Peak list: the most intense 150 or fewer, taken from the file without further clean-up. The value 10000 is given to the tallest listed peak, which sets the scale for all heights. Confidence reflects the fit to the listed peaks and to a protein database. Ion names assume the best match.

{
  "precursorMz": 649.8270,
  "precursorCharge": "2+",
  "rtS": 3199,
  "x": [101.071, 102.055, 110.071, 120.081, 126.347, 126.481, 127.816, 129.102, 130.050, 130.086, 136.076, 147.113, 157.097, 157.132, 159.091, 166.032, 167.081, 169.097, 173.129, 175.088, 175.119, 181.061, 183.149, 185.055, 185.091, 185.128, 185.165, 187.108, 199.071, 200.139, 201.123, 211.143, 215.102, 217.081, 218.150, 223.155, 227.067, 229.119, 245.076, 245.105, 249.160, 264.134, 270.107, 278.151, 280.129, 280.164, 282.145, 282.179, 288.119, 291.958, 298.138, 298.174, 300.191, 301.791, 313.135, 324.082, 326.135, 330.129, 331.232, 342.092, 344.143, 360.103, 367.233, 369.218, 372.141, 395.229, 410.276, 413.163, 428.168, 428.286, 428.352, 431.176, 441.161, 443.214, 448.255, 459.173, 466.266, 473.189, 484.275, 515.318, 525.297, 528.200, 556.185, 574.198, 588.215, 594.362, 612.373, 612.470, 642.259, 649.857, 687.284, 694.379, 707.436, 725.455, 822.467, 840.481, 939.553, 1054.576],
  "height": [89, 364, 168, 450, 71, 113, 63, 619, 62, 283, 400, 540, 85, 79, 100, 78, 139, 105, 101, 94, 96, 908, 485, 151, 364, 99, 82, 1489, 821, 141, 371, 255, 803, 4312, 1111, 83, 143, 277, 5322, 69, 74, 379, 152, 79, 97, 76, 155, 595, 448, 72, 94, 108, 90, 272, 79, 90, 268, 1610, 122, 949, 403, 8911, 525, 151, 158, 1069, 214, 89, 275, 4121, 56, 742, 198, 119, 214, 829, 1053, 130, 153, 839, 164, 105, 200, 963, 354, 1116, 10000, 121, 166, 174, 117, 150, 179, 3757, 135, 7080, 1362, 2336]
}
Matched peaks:
- Imm-E, 102.055
- y1-H2O, 129.102
- y1-NH3, 130.086
- y1, 147.113
- internal PS-CO, 157.097
- internal IA-CO, 157.132
- internal PS-H2O, 167.081
- internal LP-CO, 183.149
- internal PS, 185.091
- internal IA, 185.128
- internal DV-CO, 187.108
- y2-H2O, 200.139
- y2-NH3, 201.123
- internal LP, 211.143
- internal DV, 215.102
- a2, 217.081
- y2, 218.150
- b2-H2O, 227.067
- internal DL, 229.119
- b2, 245.076
- internal PSP-H2O, 264.134
- internal PSP, 282.145
- internal PIA, 282.179
- y6-NH3++, 298.174
- internal EDV-H2O, 326.135
- internal DVD, 330.129
- y3, 331.232
- b3-H2O, 342.092
- internal EDV, 344.143
- b3, 360.103
- internal LPSP, 395.229
- y4-H2O, 410.276
- y4, 428.286
- a4, 431.176
- b4-H2O, 441.161
- internal DVDL, 443.214
- b4, 459.173
- internal PSPIA, 466.266
- y5, 515.318
- b5-H2O, 556.185
- b5, 574.198
- y6-H2O, 594.362
- y6, 612.373
- b6, 687.284
- y7, 725.455
- y8-H2O, 822.467
- y8, 840.481
- y9, 939.553
- y10, 1054.576
Plausible peptides:
1. DEDVDLPSPIAK [confident]
Molecular formula: C56H91N13O22
Error: -0.5 ppm
Matched intensity: 88%
Bonds covered: 10 of 11
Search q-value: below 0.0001
Measured neutral mass: 1297.639 Da

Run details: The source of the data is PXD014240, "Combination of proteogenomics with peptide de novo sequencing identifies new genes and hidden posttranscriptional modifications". The sample originates from Sordaria macrospora. Recorded for this sample: strain: R19027 (wild type); genotype: wild type; genome: PRJNA391581; material: mycelium; time: 7 days; medium: BMM liquid medium; method: trypsin digestion, pH 8. The peptides come from proteins digested with trypsin.